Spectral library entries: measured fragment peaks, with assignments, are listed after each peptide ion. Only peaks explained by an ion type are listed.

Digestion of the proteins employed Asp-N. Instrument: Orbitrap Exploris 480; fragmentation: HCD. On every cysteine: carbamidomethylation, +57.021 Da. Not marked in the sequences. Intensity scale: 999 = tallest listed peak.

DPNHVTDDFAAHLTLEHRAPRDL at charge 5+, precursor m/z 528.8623
120.081 841 Imm-F
185.092 274 a2
280.138 99 int. AAH
332.109 104 int. TDD
332.657 126 b6^2
349.163 174 int. PNH
432.744 788 y7^2
448.231 90 int. PNHV
464.189 149 b4
486.604 443 y12^3
486.939 578 y12^3 M+1
505.859 243 y22^5
506.060 175 y22^5 M+1
506.261 114 y22^5 M+2
506.462 326 y22^5 M+3
510.283 365 y13^3
533.962 472 y14^3
545.292 96 y9-17^2
553.808 106 y9^2
582.984 413 y15^3
583.319 520 y15^3 M+1
604.331 952 y10^2
621.324 313 y16^3
659.671 438 y17^3
660.874 999 y11^2
693.353 353 y18^3
693.687 520 y18^3 M+1
726.380 104 y19^3
729.403 728 y12^2
764.922 517 y13^2
800.443 311 y14^2
873.973 89 y15^2
Chance of being right: 99%